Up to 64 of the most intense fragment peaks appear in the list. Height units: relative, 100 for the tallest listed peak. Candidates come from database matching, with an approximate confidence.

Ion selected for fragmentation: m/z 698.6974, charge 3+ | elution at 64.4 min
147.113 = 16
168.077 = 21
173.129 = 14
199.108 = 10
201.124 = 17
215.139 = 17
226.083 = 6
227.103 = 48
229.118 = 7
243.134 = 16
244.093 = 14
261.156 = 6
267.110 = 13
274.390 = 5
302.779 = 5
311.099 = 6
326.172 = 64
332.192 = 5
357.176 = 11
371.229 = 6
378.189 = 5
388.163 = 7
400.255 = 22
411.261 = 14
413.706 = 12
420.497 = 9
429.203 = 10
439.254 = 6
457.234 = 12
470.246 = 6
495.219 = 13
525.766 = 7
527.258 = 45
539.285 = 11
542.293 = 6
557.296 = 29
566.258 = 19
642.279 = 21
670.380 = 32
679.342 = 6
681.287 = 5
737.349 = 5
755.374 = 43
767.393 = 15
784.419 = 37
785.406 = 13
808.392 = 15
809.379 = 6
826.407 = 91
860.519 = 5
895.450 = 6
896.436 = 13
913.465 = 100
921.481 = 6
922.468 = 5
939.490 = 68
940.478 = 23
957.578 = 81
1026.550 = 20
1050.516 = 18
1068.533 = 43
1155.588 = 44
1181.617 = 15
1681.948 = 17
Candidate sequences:
  EILDKANELEITM(+15.99)KTVCK [75%]
  something unlisted [25%]
Fragment annotation: b8 913.465; y7 826.407; y8 939.490; b10 1155.588; y9 1068.533; b7 784.419; b6 670.380; b9 1026.550; y9-H2O 1050.516; TV internal 201.124; a2 215.139; b2 243.134; y1 147.113; y10 1181.617; b7-NH3 767.393; y7-H2O 808.392; NE internal 244.093; TV-CO internal 173.129; b8-NH3 896.436; y7^2+ 413.706; b8^2+ 457.234; NEL internal 357.176; y9-H2O^2+ 525.766; LD internal 229.118; y8-H2O 921.481; NE-H2O internal 226.083; y7-NH3 809.379; b8-H2O 895.450; y8^2+ 470.246; y8-NH3 922.468

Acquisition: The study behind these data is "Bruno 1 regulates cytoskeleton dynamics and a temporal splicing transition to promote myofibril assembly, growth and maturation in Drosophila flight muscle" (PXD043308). The sample derives from Drosophila melanogaster. Cleavage enzyme: trypsin. Fragmentation was carried out by HCD, with Q Exactive HF as the instrument.